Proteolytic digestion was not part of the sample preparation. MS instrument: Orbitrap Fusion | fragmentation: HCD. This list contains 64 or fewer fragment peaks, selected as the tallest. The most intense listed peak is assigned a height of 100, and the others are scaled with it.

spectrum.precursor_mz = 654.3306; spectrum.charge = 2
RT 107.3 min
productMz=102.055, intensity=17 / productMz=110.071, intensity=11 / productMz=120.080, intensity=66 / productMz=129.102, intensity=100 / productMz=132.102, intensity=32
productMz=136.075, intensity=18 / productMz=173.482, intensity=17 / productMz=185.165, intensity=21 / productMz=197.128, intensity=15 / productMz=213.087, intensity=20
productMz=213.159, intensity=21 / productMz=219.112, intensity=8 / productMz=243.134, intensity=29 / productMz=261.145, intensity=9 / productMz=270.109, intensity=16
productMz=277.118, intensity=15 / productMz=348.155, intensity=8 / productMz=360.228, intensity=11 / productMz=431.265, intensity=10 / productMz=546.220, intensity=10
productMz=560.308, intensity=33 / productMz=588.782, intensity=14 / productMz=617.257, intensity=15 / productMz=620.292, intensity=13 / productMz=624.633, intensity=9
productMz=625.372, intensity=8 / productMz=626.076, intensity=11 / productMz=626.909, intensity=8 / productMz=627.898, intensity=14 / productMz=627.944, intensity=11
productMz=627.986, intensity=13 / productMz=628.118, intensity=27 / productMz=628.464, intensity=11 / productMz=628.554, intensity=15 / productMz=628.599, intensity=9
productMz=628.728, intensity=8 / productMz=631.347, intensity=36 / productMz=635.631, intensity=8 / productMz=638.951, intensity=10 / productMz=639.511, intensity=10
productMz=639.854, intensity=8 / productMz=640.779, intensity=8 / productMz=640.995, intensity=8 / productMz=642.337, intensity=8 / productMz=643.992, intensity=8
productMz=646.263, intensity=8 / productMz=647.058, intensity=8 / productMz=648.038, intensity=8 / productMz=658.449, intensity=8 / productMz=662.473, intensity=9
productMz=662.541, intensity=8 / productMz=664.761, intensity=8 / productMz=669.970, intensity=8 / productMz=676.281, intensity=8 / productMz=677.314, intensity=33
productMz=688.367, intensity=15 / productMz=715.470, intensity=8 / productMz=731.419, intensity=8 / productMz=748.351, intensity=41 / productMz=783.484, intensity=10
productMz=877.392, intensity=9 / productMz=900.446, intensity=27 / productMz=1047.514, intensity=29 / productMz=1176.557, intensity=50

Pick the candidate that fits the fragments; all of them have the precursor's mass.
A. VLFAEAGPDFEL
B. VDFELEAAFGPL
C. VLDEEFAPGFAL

A. Matches among the b and y ions: 15 for A, 2 for B and 3 for C.

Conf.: secure, 99%
Labelled peaks: {"imm(E)": 102.055, "imm(F)": 120.080, "y1": 132.102, "a2": 185.165, "int. PD": 213.087, "b2": 213.159, "int. FA": 219.112, "y2-H2O": 243.134, "y2": 261.145, "int. GPD": 270.109, "int. FE": 277.118, "int. FAE": 348.155, "b3": 360.228, "b4": 431.265, "b5": 560.308, "y5": 620.292, "b6": 631.347, "y6": 677.314, "b7": 688.367, "y7": 748.351, "y8": 877.392, "b9": 900.446, "b10": 1047.514, "b11": 1176.557}